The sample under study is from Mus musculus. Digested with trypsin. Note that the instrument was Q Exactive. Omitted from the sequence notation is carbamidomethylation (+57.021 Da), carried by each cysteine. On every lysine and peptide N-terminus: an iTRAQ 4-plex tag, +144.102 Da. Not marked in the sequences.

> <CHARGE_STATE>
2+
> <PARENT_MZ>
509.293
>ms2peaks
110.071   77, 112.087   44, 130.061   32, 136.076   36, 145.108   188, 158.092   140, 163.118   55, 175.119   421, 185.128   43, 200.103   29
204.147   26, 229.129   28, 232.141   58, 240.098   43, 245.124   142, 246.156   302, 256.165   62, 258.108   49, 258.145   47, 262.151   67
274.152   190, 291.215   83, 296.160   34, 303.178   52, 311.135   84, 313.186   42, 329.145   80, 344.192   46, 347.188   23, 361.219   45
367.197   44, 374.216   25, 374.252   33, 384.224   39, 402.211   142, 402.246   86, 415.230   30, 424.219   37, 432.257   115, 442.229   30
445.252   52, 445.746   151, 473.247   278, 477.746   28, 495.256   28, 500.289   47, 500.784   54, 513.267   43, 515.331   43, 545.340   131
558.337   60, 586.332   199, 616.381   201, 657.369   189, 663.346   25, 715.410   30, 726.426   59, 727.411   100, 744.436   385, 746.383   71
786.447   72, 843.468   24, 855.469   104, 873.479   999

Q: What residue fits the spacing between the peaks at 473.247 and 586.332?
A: Spacing 113.085 -> leucine or isoleucine (L/I), residue mass 113.084.

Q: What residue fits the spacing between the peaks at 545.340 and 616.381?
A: Taking the difference yields 71.041, in agreement with alanine (A), residue mass 71.037.

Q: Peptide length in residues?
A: Residues: 8.

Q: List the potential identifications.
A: EQALAVSR (almost certain)

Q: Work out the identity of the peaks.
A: Imm-R-17 at 112.087; whole tag at 145.108; y1-17 at 158.092; y1 at 175.119; int. AL at 185.128; int. QA at 200.103; y2-17 at 245.124; a1 at 246.156; int. ALA at 256.165; int. AVS at 258.145; y2 at 262.151; b1 at 274.152; int. QAL at 313.186; y3-17 at 344.192; y3 at 361.219; a2 at 374.216; int. QALA at 384.224; b2 at 402.211; y4-17 at 415.230; y4 at 432.257; a3 at 445.252; b3 at 473.247; parent-18^2 at 500.289; parent-17^2 at 500.784; y5 at 545.340; a4 at 558.337; b4 at 586.332; y6 at 616.381; b5 at 657.369; y7-18 at 726.426; y7-17 at 727.411; y7 at 744.436; b7 at 843.468